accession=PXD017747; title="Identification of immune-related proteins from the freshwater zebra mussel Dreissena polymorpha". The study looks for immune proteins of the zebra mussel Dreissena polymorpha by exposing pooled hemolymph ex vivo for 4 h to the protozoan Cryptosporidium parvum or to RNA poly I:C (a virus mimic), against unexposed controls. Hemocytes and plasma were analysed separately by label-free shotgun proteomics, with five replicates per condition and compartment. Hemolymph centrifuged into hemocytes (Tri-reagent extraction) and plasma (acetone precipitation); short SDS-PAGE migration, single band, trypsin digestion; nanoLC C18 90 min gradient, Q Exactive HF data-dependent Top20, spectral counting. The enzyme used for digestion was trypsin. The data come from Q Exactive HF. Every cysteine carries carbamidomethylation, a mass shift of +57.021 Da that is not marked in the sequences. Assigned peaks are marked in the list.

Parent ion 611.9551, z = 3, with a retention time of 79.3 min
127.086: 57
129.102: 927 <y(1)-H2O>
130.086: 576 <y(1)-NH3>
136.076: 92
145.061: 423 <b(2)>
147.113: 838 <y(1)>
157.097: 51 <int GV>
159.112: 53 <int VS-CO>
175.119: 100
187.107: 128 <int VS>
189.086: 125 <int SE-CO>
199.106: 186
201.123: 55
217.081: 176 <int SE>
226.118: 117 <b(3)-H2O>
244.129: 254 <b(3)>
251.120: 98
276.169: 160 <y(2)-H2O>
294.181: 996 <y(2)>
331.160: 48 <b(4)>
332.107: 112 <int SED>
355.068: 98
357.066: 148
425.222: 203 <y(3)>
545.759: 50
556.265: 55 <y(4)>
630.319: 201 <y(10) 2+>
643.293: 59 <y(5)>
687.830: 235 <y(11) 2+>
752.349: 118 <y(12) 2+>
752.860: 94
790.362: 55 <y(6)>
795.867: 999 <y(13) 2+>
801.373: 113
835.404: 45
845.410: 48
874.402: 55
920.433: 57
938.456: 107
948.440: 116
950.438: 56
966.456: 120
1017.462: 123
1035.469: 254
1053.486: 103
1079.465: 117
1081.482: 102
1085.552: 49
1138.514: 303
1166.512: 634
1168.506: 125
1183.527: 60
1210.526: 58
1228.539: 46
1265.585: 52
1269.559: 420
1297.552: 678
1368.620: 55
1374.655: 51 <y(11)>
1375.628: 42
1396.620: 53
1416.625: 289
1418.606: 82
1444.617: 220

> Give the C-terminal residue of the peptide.
Lysine, written K.

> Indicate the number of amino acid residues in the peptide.
Residues: 16.

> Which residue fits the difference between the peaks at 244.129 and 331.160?
The gap equals 87.031 and corresponds to serine (S), which has a residue mass of 87.032.

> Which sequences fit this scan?
SGVSEDALREFSMMFK
Posterior probability: 0.99
Competing matches: none found

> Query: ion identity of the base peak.
m/z 795.867 is y(13) 2+: the last 13 residues (SEDALREFSMMFK), charge 2+.